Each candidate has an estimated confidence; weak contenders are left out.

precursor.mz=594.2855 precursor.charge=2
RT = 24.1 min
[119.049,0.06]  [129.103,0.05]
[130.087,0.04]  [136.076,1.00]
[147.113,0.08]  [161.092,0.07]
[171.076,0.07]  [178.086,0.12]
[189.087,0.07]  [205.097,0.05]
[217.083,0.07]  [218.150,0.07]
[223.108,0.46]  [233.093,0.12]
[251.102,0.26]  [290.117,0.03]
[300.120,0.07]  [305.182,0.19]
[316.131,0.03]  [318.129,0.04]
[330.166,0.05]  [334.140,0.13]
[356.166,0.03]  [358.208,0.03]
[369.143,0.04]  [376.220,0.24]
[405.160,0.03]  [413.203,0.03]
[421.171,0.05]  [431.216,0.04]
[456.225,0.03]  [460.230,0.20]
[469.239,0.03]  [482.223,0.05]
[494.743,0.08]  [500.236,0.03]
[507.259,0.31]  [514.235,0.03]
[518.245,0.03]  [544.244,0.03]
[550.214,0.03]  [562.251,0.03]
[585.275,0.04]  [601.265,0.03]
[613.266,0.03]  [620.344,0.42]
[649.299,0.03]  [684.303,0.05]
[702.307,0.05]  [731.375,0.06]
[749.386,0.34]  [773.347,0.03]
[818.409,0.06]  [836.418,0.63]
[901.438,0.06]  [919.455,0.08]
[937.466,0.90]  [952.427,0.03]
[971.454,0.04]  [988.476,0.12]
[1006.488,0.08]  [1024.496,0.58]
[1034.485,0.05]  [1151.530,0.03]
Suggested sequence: YSTSELMASAK [confident]
Error: +2.1 ppm; Neutral mass: 1186.556 Da; Order not fixed by the main ion series: none
Matched peaks:
147.113  y1
218.150  y2
305.182  y3
376.220  y4
507.259  y5
620.344  y6
749.386  y7
836.418  y8
937.466  y9
469.239  y9^2+
1024.496  y10
251.102  b2
129.103  y1-H2O
130.087  y1-NH3
358.208  y4-H2O
731.375  y7-H2O
818.409  y8-H2O
919.455  y9-H2O
460.230  y9-H2O^2+
1006.488  y10-H2O
233.093  b2-H2O
334.140  b3-H2O
421.171  b4-H2O
550.214  b5-H2O
223.108  a2
585.275  prec-H2O^2+
161.092  int ST-CO
171.076  int ST-H2O
189.087  int ST
217.083  int SE
290.117  int MAS
300.120  int TSE-H2O
318.129  int TSE
330.166  int SEL
405.160  int STSE
431.216  int TSEL
136.076  imm(Y)

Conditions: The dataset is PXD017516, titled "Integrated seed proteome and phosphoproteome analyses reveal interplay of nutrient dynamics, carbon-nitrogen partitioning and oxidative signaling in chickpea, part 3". Source species: Cicer arietinum. The proteins were cleaved with trypsin. MS instrument: TripleTOF 6600.